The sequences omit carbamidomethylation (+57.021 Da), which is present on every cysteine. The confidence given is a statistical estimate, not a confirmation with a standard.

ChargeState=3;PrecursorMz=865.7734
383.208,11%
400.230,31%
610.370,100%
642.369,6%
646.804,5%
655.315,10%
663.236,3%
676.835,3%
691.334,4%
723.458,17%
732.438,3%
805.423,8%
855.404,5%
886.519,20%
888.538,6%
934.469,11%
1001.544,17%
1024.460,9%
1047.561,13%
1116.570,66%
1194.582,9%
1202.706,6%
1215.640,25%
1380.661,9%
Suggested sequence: WVDKIYELM[+15.9949]DAVDDYIPIPQR
Conf.: 0.90
Mods: oxidation on M9
Elemental formula: C119H179N27O36S
Precursor mass error: +9.9 ppm
Neutral mass: 2594.298 Da
Residues the ladder does not order: W1-I5, P17-I18, P19-R21
Marked peaks: y3 = 400.23; y5 = 610.37; y6 = 723.46; y7 = 886.52; y8 = 1001.54; y9 = 1116.57; y10 = 1215.64; b5 = 642.37; b6 = 805.42; b7 = 934.47; b8 = 1047.56; b9 = 1194.58; b10++ = 655.32; b11 = 1380.66; b14++ = 855.40; y3-NH3 = 383.21; b10-NH3++ = 646.80

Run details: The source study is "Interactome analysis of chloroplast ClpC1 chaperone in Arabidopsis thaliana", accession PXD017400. Origin (species): Arabidopsis thaliana. Conditions of this sample: material: rosette leaf, StrepTactin affinity eluate. Protein digestion was performed with trypsin. The mass spectrometer used for acquisition was Q Exactive.